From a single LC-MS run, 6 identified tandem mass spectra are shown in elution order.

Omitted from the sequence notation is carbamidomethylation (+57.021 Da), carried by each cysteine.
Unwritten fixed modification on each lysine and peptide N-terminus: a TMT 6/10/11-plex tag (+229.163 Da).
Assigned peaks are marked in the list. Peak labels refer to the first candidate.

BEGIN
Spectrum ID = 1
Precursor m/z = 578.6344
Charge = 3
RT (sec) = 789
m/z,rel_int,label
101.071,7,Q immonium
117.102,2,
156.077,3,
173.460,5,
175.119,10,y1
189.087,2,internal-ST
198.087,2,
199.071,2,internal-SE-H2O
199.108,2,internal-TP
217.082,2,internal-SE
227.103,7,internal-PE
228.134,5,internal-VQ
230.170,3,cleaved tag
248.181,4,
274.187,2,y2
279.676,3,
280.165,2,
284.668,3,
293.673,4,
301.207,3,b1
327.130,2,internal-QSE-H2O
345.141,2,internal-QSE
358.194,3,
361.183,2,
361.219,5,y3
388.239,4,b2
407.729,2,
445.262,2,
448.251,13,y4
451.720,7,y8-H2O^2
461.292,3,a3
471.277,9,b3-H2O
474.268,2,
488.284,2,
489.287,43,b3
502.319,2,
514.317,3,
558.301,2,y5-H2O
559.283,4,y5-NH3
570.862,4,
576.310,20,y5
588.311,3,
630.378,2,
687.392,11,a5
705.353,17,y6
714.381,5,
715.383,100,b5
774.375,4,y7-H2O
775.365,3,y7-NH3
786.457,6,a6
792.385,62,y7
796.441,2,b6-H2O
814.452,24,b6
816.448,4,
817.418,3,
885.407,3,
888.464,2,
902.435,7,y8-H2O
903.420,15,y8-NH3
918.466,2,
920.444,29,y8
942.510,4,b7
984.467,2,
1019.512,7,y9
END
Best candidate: ASTPEVQSEQSSVR
Estimated probability: 99%
Not ruled out: none
Precursor mass error: +1.1 ppm | Protein's organism: Homo sapiens

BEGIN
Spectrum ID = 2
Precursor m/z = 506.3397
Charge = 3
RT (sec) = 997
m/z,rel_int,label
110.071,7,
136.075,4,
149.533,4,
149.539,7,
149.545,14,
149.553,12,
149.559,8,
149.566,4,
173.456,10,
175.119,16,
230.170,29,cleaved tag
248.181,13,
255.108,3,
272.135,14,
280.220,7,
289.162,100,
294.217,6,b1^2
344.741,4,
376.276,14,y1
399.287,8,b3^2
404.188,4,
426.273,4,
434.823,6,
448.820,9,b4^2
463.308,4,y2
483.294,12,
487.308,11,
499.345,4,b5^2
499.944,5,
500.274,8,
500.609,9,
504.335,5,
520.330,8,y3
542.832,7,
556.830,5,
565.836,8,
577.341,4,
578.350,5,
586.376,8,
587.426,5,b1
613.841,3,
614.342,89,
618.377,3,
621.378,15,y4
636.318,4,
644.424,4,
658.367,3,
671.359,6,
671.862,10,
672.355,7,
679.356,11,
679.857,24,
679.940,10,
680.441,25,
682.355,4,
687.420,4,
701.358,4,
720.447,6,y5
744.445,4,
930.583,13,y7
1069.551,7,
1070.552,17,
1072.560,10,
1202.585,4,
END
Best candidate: KPLVTGSK
Estimated probability: 90%
Not ruled out: none
Precursor mass error: +1.0 ppm | Protein's organism: Homo sapiens

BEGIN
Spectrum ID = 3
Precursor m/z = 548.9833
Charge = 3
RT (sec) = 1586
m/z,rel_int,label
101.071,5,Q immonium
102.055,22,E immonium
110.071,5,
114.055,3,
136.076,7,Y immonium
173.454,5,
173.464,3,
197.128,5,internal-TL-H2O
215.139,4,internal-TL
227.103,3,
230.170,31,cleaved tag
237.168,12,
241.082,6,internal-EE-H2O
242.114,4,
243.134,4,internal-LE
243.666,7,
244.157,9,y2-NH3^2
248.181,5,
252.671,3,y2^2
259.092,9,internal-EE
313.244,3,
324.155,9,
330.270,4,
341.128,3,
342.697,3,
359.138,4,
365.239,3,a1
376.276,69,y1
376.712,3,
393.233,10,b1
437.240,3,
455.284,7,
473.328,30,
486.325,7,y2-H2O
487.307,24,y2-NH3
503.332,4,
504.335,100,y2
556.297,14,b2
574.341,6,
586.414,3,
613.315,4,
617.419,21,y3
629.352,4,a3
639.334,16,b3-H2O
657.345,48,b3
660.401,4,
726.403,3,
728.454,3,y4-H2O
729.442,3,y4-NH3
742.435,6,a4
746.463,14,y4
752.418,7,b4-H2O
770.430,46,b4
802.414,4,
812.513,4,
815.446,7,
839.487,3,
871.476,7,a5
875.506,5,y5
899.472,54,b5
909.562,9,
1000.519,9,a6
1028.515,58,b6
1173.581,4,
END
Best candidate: YYTLEEIQK
Estimated probability: 99%
Not ruled out: none
Precursor mass error: +6.3 ppm | Protein's organism: Homo sapiens

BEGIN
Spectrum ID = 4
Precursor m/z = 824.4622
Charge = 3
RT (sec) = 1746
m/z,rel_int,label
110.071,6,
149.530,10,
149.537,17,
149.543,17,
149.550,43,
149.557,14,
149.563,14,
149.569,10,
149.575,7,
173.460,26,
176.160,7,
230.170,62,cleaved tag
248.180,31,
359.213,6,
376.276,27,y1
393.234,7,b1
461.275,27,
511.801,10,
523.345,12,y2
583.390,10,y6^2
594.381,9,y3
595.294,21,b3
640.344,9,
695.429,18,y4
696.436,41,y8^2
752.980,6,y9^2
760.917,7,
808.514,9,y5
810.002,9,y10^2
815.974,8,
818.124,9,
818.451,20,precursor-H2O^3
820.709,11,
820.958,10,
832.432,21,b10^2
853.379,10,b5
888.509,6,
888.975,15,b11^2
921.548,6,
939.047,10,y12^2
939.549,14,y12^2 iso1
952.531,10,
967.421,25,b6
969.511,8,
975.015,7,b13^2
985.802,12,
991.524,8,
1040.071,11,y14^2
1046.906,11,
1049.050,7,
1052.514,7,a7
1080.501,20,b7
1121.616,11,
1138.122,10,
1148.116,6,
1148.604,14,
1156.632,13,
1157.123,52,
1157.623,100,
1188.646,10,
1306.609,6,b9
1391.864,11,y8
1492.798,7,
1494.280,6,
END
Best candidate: YSDEENLPEKLTAFK
Estimated probability: 99%
Not ruled out: none
Precursor mass error: +3.4 ppm | Protein's organism: Homo sapiens

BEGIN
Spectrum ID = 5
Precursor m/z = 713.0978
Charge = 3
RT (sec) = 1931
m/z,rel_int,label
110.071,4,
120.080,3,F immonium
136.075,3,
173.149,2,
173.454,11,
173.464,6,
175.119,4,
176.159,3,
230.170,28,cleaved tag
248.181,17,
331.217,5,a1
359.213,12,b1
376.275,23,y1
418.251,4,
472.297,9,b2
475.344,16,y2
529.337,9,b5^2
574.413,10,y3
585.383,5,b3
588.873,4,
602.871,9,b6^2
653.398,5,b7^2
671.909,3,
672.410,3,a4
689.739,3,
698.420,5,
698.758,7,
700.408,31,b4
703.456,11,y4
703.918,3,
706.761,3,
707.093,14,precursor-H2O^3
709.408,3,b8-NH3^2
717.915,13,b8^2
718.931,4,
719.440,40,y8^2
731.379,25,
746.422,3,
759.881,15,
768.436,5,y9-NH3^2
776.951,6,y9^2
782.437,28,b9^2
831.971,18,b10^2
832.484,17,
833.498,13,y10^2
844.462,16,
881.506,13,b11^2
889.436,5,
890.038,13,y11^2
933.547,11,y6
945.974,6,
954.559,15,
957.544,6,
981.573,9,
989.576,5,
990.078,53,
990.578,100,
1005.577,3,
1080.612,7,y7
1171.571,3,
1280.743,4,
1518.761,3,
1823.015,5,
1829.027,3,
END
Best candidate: EILDKFTEEVVK
Estimated probability: 99%
Not ruled out: none
Precursor mass error: +3.0 ppm | Protein's organism: Homo sapiens

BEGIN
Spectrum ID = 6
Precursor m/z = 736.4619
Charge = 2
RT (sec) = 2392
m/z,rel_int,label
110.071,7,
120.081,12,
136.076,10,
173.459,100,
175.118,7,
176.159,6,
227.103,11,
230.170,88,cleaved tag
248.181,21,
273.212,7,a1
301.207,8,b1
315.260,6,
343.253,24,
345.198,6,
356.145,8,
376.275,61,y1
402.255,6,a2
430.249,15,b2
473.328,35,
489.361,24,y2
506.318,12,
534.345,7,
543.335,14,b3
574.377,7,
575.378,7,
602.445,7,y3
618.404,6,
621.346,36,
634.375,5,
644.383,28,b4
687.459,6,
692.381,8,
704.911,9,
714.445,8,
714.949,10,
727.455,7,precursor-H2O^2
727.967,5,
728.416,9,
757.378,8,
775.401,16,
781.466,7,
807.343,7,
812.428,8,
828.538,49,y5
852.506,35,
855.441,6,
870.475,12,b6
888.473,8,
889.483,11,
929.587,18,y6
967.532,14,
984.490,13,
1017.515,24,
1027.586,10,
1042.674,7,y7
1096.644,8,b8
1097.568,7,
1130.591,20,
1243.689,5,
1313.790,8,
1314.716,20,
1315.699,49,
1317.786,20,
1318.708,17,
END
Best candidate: AELTPELLK
Estimated probability: 99%
Not ruled out: none
Precursor mass error: +2.0 ppm
Apparently also in the isolation window: LYDAYELK (2+, m/z 736.93): b2 506.318, y3 618.404, b3 621.346, b4 692.381, y4 781.466, y5 852.506, b5 855.441, y6 967.532, b6 984.490, b7 1097.568, y7 1130.591

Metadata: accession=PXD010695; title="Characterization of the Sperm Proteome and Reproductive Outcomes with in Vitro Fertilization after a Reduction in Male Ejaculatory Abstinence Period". organism=Homo sapiens. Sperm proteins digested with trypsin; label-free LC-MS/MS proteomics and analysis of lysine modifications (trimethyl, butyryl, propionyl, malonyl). Experimental condition: material: sperm from semen; clinical group: normal. The peptides come from proteins digested with trypsin. Instrument: Orbitrap Fusion; fragmentation: HCD.